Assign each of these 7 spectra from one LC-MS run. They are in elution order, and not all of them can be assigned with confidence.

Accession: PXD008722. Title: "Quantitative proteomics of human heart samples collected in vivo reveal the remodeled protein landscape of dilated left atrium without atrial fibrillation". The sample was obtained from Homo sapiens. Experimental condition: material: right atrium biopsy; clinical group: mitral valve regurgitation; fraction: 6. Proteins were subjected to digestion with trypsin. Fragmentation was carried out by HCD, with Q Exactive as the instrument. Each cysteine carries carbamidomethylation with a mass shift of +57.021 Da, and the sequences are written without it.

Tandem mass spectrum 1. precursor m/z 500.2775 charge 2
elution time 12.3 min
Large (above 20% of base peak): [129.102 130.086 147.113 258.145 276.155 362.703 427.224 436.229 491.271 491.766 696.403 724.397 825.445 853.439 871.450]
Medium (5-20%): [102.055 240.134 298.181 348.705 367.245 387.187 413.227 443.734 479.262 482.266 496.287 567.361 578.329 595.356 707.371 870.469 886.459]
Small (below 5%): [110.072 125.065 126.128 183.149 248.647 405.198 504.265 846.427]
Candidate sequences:
* LPREDLEK (confidence 0.90)
Mods: none
Elemental formula: C43H74N12O15
Theoretical neutral mass: 998.5397 Da
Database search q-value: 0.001
Ions assigned:
Imm-E 102.06
y1-H2O+ 129.10
y1-NH3+ 130.09
y1+ 147.11
a2+ 183.15
b4-NH3++ 240.13
b4++ 248.65
y2-H2O+ 258.15
y2+ 276.16
b6++ 362.70
b3+ 367.25
b7++ 427.22
y7++ 443.73
b4-NH3+ 479.26
precursor-H2O++ 491.27
precursor-NH3++ 491.77
b4+ 496.29
y4+ 504.27
a6+ 696.40
b6-NH3+ 707.37
b6+ 724.40
a7+ 825.45
b7+ 853.44
y7+ 886.46

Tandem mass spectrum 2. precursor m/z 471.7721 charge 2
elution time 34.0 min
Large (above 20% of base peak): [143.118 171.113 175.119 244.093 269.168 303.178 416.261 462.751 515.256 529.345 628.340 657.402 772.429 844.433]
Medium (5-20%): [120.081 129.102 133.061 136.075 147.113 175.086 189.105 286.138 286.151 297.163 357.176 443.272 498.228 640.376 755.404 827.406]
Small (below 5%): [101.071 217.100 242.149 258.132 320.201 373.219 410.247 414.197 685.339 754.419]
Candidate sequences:
* GLDQLIQR (confidence 0.90)
Mods: none
Elemental formula: C40H71N13O13
Theoretical neutral mass: 941.5294 Da
Ions assigned:
Imm-Q 101.07
a2+ 143.12
b2+ 171.11
y1+ 175.12
int(QL) 242.15
int(DQ) 244.09
b3+ 286.14
y2-NH3+ 286.15
y2+ 303.18
int(LDQ) 357.18
b4+ 414.20
y3+ 416.26
y4+ 529.35
y5+ 657.40
y6-H2O+ 754.42
y6-NH3+ 755.40
y6+ 772.43

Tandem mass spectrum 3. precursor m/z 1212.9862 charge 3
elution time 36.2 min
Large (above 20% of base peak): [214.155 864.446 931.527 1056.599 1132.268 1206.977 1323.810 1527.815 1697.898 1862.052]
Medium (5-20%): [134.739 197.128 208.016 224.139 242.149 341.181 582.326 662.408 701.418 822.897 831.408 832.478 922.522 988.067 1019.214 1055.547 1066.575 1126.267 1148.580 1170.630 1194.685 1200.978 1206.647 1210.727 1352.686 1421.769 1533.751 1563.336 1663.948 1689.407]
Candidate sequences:
* QLPTAAPDKTEVTGDHIPTPQDLPQRKPSLVASK via the M+1 peak (confidence 0.90)
Mods: none
Elemental formula: C159H263N45O52
Theoretical neutral mass: 3634.9319 Da
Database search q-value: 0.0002
Ions assigned:
a2+ 214.16
b2-H2O+ 224.14
b2+ 242.15
int(PDK) 341.18
b6+ 582.33
y12++ 662.41
y7+ 701.42
b16-NH3++ 822.90
b16++ 831.41
y15++ 832.48
y17-H2O++ 922.52
y17++ 931.53
y18++ 988.07
y19++ 1056.60
y32+++ 1132.27
precursor-H2O+++ 1206.65
precursor-NH3+++ 1206.98
y11+ 1210.73
y12+ 1323.81
y26++ 1421.77
y28++ 1527.82
y29++ 1563.34
y15+ 1663.95
y32++ 1697.90
y17+ 1862.05

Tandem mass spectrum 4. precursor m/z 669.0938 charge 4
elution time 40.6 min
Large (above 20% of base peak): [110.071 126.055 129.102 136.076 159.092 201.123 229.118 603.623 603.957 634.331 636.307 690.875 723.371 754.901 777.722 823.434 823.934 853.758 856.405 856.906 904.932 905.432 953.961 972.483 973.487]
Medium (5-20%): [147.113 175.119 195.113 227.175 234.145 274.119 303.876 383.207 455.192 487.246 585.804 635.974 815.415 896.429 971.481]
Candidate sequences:
* LDIYAQWHHQIPPPMSVRPSGSR via the M+1 peak (confidence 0.90)
Mods: none
Elemental formula: C120H182N36O32S
Theoretical neutral mass: 2671.3442 Da
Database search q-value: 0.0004
Ions assigned:
Imm-H 110.07
Imm-Y 136.08
Imm-W 159.09
y1+ 175.12
int(PP) 195.11
a2+ 201.12
b2+ 229.12
y11++ 585.80
y12++ 634.33
y13++ 690.88
y19+++ 723.37
y14++ 754.90
y20+++ 777.72
y21+++ 815.42
y15++ 823.43
y15++ iso1 823.93
y22+++ 853.76

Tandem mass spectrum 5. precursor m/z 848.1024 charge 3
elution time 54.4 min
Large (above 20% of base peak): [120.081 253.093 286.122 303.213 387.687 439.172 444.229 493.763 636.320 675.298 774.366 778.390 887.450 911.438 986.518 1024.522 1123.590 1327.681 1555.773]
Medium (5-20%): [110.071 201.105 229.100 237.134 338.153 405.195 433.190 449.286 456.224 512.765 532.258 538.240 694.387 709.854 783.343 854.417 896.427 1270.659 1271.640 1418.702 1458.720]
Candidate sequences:
* DHWVHVLVPMGFVIGCYLDRK via the M+1 peak (confidence 0.99)
Mods: only the fixed ones
Elemental formula: C118H177N31O28S2
Theoretical neutral mass: 2540.2821 Da
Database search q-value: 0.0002
Ions assigned:
Imm-H 110.07
Imm-F 120.08
int(PM-CO) 201.11
int(PM) 229.10
int(VH) 237.13
b2+ 253.09
int(PMG) 286.12
y2+ 303.21
b5++ 338.15
b6++ 387.69
int(PMGF) 433.19
b3+ 439.17
b7++ 444.23
int(VHVL) 449.29
y7++ 456.22
b8++ 493.76
y8++ 512.77
int(PMGFV) 532.26
b4+ 538.24
b11++ 636.32
b5+ 675.30
y5+ 694.39
b12++ 709.85
b6+ 774.37
y13++ 778.39
y6+ 854.42
b7+ 887.45
y7+ 911.44
b8+ 986.52
y8+ 1024.52
y9+ 1123.59
y10+ 1270.66
b11+ 1271.64
y11+ 1327.68
b12+ 1418.70
y12+ 1458.72
y13+ 1555.77

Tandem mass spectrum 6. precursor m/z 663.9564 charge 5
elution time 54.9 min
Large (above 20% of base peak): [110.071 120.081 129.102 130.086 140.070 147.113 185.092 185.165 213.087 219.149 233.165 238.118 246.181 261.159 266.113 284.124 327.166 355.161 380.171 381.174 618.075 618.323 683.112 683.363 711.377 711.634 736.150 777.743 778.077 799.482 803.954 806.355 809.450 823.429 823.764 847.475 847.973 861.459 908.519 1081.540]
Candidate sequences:
* ETAAVIFLHGLGDTGHSWADALSTIRLPHVK via the M+3 peak (confidence 0.60)
Ions assigned:
Imm-H 110.07
Imm-F 120.08
y1-H2O+ 129.10
y1-NH3+ 130.09
y1+ 147.11
b2-H2O+ 213.09
y2+ 246.18
b3-H2O+ 284.12
b4-H2O+ 355.16
y22+++ 777.74
y22+++ iso1 778.08
y14++ 803.95
y23+++ 823.43
y23+++ iso1 823.76
y15++ 847.48
y15++ iso1 847.97

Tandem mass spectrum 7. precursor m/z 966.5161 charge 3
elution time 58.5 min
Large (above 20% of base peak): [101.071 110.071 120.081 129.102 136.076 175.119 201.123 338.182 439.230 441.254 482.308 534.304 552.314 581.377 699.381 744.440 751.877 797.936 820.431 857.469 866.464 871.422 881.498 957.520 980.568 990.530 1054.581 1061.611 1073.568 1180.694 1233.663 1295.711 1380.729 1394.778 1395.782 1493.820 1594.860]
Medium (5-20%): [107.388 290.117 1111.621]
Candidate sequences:
* AMSLSDALKGVTDNVVDTVVHYVPLPR via the M+1 peak (confidence 0.99)
Mods: none
Elemental formula: C128H210N34O40S
Theoretical neutral mass: 2895.5164 Da
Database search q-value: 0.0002
Ions assigned:
Imm-H 110.07
Imm-Y 136.08
y1+ 175.12
int(SL) 201.12
b3+ 290.12
y7++ 441.25
y4+ 482.31
y5+ 581.38
y6+ 744.44
b15++ 751.88
y7+ 881.50
y8+ 980.57
y18++ 990.53
y19++ 1054.58
b11+ 1073.57
y10+ 1180.69
y11+ 1295.71
y12+ 1394.78
y12+ iso1 1395.78